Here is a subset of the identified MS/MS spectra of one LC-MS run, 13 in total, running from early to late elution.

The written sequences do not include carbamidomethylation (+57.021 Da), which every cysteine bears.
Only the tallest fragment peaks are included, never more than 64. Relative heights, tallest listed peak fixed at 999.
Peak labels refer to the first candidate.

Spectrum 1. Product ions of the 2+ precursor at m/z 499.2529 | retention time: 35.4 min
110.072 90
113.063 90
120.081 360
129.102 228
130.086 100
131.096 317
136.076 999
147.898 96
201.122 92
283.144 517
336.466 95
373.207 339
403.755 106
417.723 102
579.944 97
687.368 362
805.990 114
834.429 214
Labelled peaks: 373.207 (y3), 687.368 (y6), 834.429 (y7), 417.723 (y7^2), 129.102 (y1-18), 130.086 (y1-17), 283.144 (a2), 120.081 (F immonium), 136.076 (Y immonium)
Match: YFGEKPEK, probability 90%
Elemental formula: C47H68N10O14; Precursor mass error: -0.4 ppm; Bonds covered: 3 of 7; Source protein: Uncharacterized protein (LOC112291540, A0A7I4ASE8)

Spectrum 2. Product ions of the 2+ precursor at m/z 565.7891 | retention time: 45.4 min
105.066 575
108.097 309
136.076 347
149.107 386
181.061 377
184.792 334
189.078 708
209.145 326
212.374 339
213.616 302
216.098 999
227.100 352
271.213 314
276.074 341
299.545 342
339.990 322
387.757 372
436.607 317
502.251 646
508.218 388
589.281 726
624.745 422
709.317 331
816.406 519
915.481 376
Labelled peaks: 502.251 (y4), 589.281 (y5), 816.406 (y8), 915.481 (y9), 216.098 (b2)
Match: SQVGAVSPEEK, probability 90%
Elemental formula: C47H79N13O19; Precursor mass error: +1.9 ppm; Bonds covered: 4 of 10; Source protein: ER membrane protein complex subunit 1 (LOC112276735, A9SFI2)

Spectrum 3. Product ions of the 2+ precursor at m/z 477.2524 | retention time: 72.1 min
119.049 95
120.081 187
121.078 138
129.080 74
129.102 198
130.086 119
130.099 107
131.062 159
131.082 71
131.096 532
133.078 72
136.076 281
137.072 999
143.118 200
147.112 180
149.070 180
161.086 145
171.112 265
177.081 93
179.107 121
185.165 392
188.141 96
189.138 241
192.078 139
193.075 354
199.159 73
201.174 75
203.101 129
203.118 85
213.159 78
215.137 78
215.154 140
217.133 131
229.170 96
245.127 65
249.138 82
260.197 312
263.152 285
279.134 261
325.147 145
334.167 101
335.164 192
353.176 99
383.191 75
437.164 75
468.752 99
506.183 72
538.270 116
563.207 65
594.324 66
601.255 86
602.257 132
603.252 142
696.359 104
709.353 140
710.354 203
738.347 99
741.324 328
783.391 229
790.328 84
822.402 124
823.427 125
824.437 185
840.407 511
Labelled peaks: 147.112 (y1), 260.197 (y2), 696.359 (y6), 783.391 (y7), 840.407 (y8), 171.112 (b2), 129.102 (y1-18), 130.086 (y1-17), 383.191 (y7-18^2), 822.402 (y8-18), 143.118 (a2), 437.164 (GTYD internal), 136.076 (Y immonium)
Match: LGSGTYDLK, probability 99%
Elemental formula: C42H68N10O15; Precursor mass error: +3.9 ppm; Bonds covered: 5 of 8; Source protein: 4-alpha-glucanotransferase (LOC112273235, A0A2K1IVN2)

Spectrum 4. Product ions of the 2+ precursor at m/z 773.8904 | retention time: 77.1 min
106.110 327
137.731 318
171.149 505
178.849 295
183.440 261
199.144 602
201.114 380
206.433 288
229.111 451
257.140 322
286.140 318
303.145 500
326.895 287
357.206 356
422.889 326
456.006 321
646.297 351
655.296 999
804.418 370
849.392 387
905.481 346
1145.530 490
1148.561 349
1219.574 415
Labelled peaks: 804.418 (y7), 905.481 (y8), 1148.561 (y10), 1219.574 (y11), 199.144 (b2), 171.149 (a2)
Match: VVEAENTLQETSAR, probability 90%
Elemental formula: C63H107N19O26; Precursor mass error: +1.8 ppm; Bonds covered: 5 of 13; Source protein: At4g15545-like C-terminal domain-containing protein (LOC112282370, A9STE3)

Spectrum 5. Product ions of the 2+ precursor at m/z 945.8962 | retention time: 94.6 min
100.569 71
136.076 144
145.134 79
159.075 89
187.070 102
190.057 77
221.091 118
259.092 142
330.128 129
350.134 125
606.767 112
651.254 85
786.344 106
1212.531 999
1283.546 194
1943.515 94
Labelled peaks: 786.344 (y8), 1212.531 (y12), 606.767 (y12^2), 1283.546 (y13), 221.091 (b2), 350.134 (b3), 159.075 (GE-28 internal), 187.070 (GE internal), 259.092 (EE internal), 330.128 (EEA internal), 136.076 (Y immonium)
Match: YGEEEAPAEEGGYGGYGR, probability 90%
Elemental formula: C81H111N21O32; Precursor mass error: +3.9 ppm; Bonds covered: 5 of 17; Source protein: Uncharacterized protein (LOC112292478, A0A2K1JBL5)

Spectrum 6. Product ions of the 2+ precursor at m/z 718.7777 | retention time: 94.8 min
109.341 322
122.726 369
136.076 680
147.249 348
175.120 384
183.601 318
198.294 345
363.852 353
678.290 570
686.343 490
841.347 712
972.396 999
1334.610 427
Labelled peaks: 175.120 (y1), 678.290 (y5), 841.347 (y6), 972.396 (y7), 136.076 (Y immonium)
Match: EDGYMYCEDVR, probability 90%
Elemental formula: C59H85N15O23S2; Precursor mass error: +1.7 ppm; Bonds covered: 4 of 10; Source protein: diaminopimelate decarboxylase (LOC112275933, A0A2K1IJN2)

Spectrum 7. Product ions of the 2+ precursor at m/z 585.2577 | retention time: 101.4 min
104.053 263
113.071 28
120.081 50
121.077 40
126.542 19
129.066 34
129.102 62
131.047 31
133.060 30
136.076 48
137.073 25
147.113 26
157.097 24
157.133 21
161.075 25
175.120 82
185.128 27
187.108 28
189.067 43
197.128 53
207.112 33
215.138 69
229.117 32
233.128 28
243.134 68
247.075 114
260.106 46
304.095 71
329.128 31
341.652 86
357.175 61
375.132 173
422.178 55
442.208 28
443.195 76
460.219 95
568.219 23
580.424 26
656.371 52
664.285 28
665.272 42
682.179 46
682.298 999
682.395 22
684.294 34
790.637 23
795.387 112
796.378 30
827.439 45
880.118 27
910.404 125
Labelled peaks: 175.120 (y1), 422.178 (y3), 682.298 (y5), 341.652 (y5^2), 795.387 (y6), 910.404 (y7), 129.066 (b2), 260.106 (b3), 375.132 (b4), 568.219 (y4-17), 664.285 (y5-18), 665.272 (y5-17), 161.075 (GM-28 internal), 189.067 (GM internal), 229.117 (DL internal), 247.075 (MD internal), 304.095 (GMD internal), 104.053 (M immonium), 136.076 (Y immonium)
Match: AGMDLPYSCR, probability 99%
Elemental formula: C48H76N14O16S2; Precursor mass error: +0.3 ppm; Bonds covered: 6 of 9

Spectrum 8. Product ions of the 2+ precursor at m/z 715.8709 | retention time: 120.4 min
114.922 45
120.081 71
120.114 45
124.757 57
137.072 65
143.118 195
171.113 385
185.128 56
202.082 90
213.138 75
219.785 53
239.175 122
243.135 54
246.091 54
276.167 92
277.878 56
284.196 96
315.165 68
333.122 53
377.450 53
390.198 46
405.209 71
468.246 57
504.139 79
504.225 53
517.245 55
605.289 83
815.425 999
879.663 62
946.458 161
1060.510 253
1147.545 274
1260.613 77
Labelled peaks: 276.167 (y2), 405.209 (y3), 605.289 (y5), 815.425 (y7), 946.458 (y8), 1060.510 (y9), 1147.545 (y10), 171.113 (b2), 284.196 (b3), 468.246 (b5-17), 143.118 (a2), 185.128 (AL internal), 202.082 (SN internal), 246.091 (NM internal), 315.165 (LSN internal), 333.122 (SNM internal)
Match: VALSNMPIAEETR, probability 99%
Elemental formula: C60H103N17O21S; Precursor mass error: +2.6 ppm; Bonds covered: 8 of 12; Source protein: Aminopeptidase (LOC112296078, A9TQY2)

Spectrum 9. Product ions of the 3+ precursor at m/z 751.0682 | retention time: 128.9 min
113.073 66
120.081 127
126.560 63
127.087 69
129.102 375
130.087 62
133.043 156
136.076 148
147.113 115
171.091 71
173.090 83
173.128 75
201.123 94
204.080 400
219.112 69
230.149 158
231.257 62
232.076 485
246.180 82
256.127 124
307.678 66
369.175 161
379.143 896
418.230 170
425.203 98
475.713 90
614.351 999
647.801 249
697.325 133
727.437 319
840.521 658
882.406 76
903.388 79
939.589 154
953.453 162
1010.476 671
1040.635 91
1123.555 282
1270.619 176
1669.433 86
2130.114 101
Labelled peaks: 147.113 (y1), 246.180 (y2), 418.230 (y4), 614.351 (y6), 307.678 (y6^2), 727.437 (y7), 840.521 (y8), 939.589 (y9), 1040.635 (y10), 230.149 (b2), 129.102 (y1-18), 130.087 (y1-17), 475.713 (b9-18^2), 647.801 (b13-18^2), 697.325 (b14-18^2), 173.090 (TA internal), 173.128 (TV-28 internal), 201.123 (TV internal), 369.175 (PVGD internal), 136.076 (Y immonium)
Match: TKYDSSANTATATVIIPVGDVK, probability 90%
Elemental formula: C98H163N25O35; Precursor mass error: +3.7 ppm; Bonds covered: 9 of 21; Source protein: Outer envelope pore protein 24, chloroplastic (LOC112286975, A9SX44)
Probably co-isolated: CAFLGAQDTLYDK/2 at m/z 751.36, with 232.076 (b2), 379.143 (b3), 425.203 (y3), 953.453 (y8), 1010.476 (y9)

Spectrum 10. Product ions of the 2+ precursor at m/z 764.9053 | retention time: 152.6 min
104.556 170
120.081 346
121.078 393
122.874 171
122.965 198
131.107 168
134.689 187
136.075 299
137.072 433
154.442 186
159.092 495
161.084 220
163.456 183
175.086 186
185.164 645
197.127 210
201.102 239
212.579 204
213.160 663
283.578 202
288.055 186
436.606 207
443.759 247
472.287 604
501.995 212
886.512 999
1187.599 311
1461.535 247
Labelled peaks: 472.287 (y4), 886.512 (y8), 443.759 (y8^2), 1187.599 (y11), 213.160 (b2), 185.164 (a2), 120.081 (F immonium)
Match: VLEEGDPFGLPTVR, probability 90%
Elemental formula: C69H109N17O22; Precursor mass error: +1.8 ppm; Bonds covered: 4 of 13; Source protein: Phosphoglycerate kinase (LOC112287890, A0A2K1JZ44)

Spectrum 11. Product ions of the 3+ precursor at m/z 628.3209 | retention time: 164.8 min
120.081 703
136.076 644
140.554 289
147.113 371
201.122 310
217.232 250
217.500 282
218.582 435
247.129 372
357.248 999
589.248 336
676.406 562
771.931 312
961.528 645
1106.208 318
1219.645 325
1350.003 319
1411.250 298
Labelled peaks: 147.113 (y1), 357.248 (y3), 676.406 (y6), 961.528 (y9), 589.248 (b6), 120.081 (F immonium), 136.076 (Y immonium)
Match: SSAEDVYAVGDIATFPLK, probability 90%
Elemental formula: C85H131N19O29; Precursor mass error: +2.6 ppm; Bonds covered: 5 of 17; Source protein: monodehydroascorbate reductase (NADH) (Mdhar3, Q2I826)

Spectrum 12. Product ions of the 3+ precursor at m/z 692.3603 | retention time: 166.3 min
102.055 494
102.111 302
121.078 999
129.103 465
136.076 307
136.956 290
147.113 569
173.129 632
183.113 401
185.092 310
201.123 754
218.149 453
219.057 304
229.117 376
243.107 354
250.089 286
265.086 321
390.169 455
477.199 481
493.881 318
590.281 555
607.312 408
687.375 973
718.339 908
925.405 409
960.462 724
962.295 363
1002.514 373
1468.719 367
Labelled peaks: 147.113 (y1), 218.149 (y2), 687.375 (y6), 1002.514 (y9), 185.092 (b2), 477.199 (b4), 590.281 (b5), 718.339 (b6), 960.462 (b8), 129.103 (y1-18), 201.123 (y2-17), 229.117 (LD internal), 243.107 (NQ internal), 102.055 (E immonium), 136.076 (Y immonium)
Match: SPEYLQIELDSLNQNLAK, probability 99%
Elemental formula: C91H147N23O32; Precursor mass error: +0.4 ppm; Bonds covered: 9 of 17

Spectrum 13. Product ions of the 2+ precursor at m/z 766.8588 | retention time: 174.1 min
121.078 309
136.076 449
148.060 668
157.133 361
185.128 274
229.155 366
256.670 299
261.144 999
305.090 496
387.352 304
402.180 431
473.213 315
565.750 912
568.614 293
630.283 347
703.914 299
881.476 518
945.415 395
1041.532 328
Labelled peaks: 148.060 (y1), 261.144 (y2), 402.180 (b3), 945.415 (b7)
Match: CLQLDWENAAALE, probability 90%
Elemental formula: C66H101N17O23S; Precursor mass error: +3.5 ppm; Bonds covered: 4 of 12; Source protein: glutathione transferase (GSTF3, A9RSP0)

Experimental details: The origin of the sample is Physcomitrium patens. 15N metabolic labelling of protonema, mill homogenisation, SDS extraction, FASP tryptic digestion; nanoLC C18 50 cm gradient on Q Exactive Plus, positive mode, top-12 HCD data-dependent acquisition. Experimental condition: material: protonema; treatment: low light; mixed genotypes: wild type background (plastid roGFP2 sensor line) and gr1 knockout. Proteolysis was carried out with trypsin. Ion dissociation was performed by HCD.